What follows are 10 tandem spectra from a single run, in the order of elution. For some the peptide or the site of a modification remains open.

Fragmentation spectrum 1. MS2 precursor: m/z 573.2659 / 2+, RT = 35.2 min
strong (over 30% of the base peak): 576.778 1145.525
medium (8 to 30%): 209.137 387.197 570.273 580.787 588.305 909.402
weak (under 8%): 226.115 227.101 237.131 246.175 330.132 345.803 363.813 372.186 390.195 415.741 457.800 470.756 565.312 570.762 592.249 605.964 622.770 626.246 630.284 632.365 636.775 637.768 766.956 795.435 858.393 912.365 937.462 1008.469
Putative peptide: HVFDGAEAGDK
Confidence in the match: 0.90
Labelled peaks: 390.20 [y4]; 909.40 [y9]; 1008.47 [y10]; 237.13 [b2]; 372.19 [y4-H2O]; 630.28 [y7-NH3]; 209.14 [a2]; 1145.53 [p]

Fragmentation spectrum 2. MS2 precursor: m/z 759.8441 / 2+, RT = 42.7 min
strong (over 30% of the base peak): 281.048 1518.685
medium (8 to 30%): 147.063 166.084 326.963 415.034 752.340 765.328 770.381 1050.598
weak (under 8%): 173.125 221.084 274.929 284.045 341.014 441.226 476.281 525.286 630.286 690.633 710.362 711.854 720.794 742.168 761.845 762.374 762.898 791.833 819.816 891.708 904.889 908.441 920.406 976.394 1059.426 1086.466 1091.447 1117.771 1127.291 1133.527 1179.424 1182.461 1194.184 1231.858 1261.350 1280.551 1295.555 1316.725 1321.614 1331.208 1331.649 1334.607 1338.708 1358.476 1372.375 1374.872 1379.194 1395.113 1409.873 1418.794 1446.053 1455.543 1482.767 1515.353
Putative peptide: WLQAEGETEDGQR
Confidence in the match: 0.60
Labelled peaks: 1091.45 [y10]; 1518.69 [p]

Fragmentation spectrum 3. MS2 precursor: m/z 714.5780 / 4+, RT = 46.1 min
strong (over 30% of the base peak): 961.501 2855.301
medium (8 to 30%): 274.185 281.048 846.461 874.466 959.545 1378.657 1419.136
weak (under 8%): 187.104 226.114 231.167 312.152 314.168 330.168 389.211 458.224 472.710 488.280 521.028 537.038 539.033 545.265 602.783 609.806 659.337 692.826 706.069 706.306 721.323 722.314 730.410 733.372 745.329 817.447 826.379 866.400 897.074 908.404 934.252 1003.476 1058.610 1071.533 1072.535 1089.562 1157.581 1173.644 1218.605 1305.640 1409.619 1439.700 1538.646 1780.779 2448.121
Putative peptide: EATHIHSEGIELEEYNHGC[+57.0215]TSVTNK
Confidence in the match: 0.90
Labelled peaks: 866.40 [y8]; 1003.48 [y9]; 1409.62 [y12]; 1538.65 [y13]; 826.38 [y14++]; 1780.78 [y15]; 602.78 [b11++]; 659.34 [b12++]; 472.71 [b9-H2O++]; 2855.30 [p]

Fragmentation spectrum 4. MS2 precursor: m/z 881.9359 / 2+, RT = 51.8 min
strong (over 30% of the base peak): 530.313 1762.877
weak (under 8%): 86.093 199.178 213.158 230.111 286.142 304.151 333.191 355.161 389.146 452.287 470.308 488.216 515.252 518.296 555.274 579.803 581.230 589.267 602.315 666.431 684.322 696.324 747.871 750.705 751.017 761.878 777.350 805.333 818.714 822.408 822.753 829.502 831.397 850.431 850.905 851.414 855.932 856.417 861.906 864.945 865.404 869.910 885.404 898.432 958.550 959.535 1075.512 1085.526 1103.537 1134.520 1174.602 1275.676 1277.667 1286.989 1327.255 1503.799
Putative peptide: VC[+57.0215]EVTSEEYPVPVVR
Confidence in the match: 0.90
Labelled peaks: 470.31 [y4]; 666.43 [y6]; 829.50 [y7]; 958.55 [y8]; 1174.60 [y10]; 1275.68 [y11]; 389.15 [b3]; 488.22 [b4]; 589.27 [b5]; 805.33 [b7]; 777.35 [a7]; 1762.88 [p]

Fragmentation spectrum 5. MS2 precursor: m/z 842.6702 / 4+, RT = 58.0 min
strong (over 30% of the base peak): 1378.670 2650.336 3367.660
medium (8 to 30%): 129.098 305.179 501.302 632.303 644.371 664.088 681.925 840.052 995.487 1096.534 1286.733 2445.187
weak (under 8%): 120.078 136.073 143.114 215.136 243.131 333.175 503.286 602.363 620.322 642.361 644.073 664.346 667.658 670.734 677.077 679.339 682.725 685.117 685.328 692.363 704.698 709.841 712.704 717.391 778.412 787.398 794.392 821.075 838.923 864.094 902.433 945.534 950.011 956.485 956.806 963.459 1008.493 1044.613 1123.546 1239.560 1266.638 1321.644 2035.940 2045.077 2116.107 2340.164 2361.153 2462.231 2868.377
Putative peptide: VKLEDLDYKPKPIDENFAEDTENYPVTGK
Confidence in the match: 0.90
Labelled peaks: 305.18 [y3]; 501.30 [y5]; 778.41 [y7]; 1008.49 [y9]; 1123.55 [y10]; 2045.08 [b17]; 2116.11 [b18]; 787.40 [b20+++]; 821.08 [b21+++]; 864.09 [b22+++]; 3367.66 [p]; 136.07 [immonium Y]

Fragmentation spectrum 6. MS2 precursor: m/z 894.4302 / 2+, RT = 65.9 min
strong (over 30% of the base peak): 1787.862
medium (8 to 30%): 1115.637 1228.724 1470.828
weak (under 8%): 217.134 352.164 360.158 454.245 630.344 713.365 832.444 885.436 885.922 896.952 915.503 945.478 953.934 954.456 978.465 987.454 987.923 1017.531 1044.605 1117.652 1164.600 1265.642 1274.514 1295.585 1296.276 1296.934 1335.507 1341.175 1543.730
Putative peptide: MLDYTFTEEQELLR
Confidence in the match: 0.90
Labelled peaks: 1017.53 [y8]; 1164.60 [y9]; 1265.64 [y10]; 1543.73 [y12]; 360.16 [b3]; 217.13 [a2]; 885.44 [p-H2O++]; 885.92 [p-NH3++]; 1787.86 [p]

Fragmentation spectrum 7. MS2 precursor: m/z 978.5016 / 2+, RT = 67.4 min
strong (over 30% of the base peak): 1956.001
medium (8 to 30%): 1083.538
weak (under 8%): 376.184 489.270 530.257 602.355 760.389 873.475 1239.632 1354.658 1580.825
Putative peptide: EFVIIDGVPVEDLPEER
Confidence in the match: 0.90
Labelled peaks: 530.26 [y4]; 1083.54 [y9]; 1239.63 [y11]; 1354.66 [y12]; 1580.83 [y14]; 376.18 [b3]; 489.27 [b4]; 602.36 [b5]; 873.48 [b8]; 1956.00 [p]

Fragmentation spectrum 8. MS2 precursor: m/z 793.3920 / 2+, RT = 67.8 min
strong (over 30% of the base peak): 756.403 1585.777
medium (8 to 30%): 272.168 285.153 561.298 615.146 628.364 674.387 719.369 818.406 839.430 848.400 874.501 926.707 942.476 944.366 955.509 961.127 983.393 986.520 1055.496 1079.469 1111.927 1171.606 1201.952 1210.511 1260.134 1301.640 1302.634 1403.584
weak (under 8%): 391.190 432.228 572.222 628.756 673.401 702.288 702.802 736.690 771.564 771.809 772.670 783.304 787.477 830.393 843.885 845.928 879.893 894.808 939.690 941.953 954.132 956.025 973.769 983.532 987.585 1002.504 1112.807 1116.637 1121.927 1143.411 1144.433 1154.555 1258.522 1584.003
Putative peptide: NGLFVIDSFTDTEK
Confidence in the match: 0.60
Labelled peaks: 1055.50 [y9]; 1154.56 [y10]; 1301.64 [y11]; 285.15 [b3]; 432.23 [b4]; 1585.78 [p]; 1302.63 [y11 13C]

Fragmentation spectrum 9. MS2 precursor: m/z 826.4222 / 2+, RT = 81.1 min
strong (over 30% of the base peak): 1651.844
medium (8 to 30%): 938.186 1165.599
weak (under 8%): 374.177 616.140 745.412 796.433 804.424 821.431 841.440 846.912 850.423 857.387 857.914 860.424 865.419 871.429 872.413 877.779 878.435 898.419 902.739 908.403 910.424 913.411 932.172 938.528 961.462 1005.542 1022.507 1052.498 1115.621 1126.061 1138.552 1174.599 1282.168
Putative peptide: LEMIC[+57.0215]LFGLDALEK
Confidence in the match: 0.90
Labelled peaks: 745.41 [y7]; 1005.54 [y9]; 1165.60 [y10]; 374.18 [b3]; 1651.84 [p]

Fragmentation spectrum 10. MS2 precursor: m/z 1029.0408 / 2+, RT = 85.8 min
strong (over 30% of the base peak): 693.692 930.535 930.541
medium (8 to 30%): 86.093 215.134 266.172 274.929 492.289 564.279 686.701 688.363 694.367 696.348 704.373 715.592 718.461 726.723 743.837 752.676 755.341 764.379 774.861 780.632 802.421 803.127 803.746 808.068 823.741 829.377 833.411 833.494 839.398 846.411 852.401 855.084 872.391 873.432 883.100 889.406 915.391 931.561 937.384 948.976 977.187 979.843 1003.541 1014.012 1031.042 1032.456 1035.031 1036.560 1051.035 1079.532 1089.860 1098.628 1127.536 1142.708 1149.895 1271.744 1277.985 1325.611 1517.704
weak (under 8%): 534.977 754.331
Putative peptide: EADIDELEIVPDFAVLIR
Confidence in the match: 0.90
Labelled peaks: 718.46 [y6]; 833.49 [y7]; 930.54 [y8]; 1142.71 [y10]; 1271.74 [y11]; 915.39 [b8]; 1127.54 [b10]

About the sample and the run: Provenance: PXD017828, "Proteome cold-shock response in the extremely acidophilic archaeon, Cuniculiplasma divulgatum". The sample was prepared from Cuniculiplasma divulgatum. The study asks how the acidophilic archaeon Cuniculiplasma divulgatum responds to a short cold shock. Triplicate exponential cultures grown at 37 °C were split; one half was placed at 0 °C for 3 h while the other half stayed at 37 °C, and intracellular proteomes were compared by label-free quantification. Protease: trypsin.